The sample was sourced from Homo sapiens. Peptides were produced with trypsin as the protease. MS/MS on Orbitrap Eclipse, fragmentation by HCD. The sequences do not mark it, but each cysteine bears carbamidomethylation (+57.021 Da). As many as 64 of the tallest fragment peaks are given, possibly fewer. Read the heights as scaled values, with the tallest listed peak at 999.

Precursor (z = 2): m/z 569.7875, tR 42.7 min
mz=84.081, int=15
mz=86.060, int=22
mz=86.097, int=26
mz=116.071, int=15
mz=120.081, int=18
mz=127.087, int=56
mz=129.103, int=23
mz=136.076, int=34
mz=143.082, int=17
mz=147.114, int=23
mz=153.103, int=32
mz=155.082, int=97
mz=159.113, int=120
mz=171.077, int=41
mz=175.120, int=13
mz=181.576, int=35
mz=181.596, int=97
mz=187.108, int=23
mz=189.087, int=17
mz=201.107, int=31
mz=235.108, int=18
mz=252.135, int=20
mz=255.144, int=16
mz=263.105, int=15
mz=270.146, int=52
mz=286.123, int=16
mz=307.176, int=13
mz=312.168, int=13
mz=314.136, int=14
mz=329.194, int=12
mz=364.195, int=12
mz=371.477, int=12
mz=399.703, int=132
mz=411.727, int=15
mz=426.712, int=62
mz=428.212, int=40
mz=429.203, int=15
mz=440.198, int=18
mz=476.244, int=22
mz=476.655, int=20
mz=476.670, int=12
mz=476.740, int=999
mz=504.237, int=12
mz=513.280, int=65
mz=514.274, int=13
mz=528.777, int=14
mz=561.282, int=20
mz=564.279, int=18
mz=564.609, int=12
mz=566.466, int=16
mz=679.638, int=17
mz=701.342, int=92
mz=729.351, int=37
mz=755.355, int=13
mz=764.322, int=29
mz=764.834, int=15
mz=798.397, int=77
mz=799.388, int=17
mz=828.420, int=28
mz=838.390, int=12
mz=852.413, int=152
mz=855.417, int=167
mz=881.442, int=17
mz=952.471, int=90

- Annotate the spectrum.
  y1 +R: 175.120
y3 +GP: 329.194
y5 +PS: 513.280
y7 +MG: 701.342
y8 +P: 798.397
y8++: 399.703
y9 +G: 855.417
y9++: 428.212
y10 +P: 952.471
y10++: 476.740
b2 +SV: 187.108
y2-NH3: 255.144
y3-NH3: 312.168
y9-NH3: 838.390
a2: 159.113
prec-NH3++: 561.282
int(PG-CO): 127.087
int(PG): 155.082
int(PGP): 252.135
int(GPM): 286.123
int(PGPMG): 440.198

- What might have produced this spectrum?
  SVPGPMGPSGPR (0.99)

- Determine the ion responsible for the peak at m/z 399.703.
  What appears at m/z 399.703 is y8++, namely the last 8 residues (PMGPSGPR), charge 2+.

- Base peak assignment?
  mz=476.740; ion=y10++; description=the last 10 residues (PGPMGPSGPR), charge 2+